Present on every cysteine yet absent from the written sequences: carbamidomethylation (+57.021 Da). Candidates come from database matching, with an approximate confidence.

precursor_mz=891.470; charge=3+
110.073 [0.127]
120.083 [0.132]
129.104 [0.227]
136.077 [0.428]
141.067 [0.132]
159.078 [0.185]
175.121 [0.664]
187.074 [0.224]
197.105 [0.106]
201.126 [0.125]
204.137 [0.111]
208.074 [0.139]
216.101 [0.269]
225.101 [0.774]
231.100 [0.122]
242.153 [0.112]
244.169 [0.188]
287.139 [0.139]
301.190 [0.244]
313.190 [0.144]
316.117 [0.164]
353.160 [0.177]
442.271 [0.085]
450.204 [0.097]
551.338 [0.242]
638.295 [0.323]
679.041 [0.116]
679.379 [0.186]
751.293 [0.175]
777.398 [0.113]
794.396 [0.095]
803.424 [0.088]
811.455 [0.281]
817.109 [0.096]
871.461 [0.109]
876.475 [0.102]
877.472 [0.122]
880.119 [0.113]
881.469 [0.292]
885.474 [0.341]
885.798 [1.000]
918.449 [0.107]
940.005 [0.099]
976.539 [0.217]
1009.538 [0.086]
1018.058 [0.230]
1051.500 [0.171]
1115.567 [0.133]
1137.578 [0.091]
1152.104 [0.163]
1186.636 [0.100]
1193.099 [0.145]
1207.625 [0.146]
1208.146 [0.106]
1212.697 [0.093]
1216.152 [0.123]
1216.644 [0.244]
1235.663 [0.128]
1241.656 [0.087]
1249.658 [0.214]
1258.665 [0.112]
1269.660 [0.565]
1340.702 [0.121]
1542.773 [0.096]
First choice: SHQGLDRQELSFAARSFYYKLR
ID confidence: 90%
Modifications: none; Elemental formula: C120H182N36O34; Monoisotopic mass: 2671.3619 Da; Protein match: Fatty acid synthase (FASN, P49327); Protein's organism: Homo sapiens; Neutral mass: 2671.388 Da
Ions assigned: prec-NH3^3+ = 885.798 | b2 = 225.101 | y1 = 175.121 | Imm-Y = 136.077 | prec-H2O^3+ = 885.474 | b6 = 638.295 | y13^2+ = 811.455 | y20-NH3^2+ isotope = 1216.644 | y16^2+ = 1018.058 | y7 = 976.539 | b21^2+ = 1249.658 | b3 = 353.160 | b9 = 1051.500 | y19-NH3^2+ = 1152.104 | b20^2+ = 1193.099 | Imm-F = 120.083 | Imm-H = 110.073 | int(LS) = 201.126 | y20-NH3^2+ = 1216.152 | a2 = 197.105 | y9-NH3 = 1186.636 | y15^2+ = 940.005 | b7 = 794.396 | y16-NH3^2+ = 1009.538

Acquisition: The sample under study is from Homo sapiens. Digestion protease: trypsin. The experiment used HCD for fragmentation.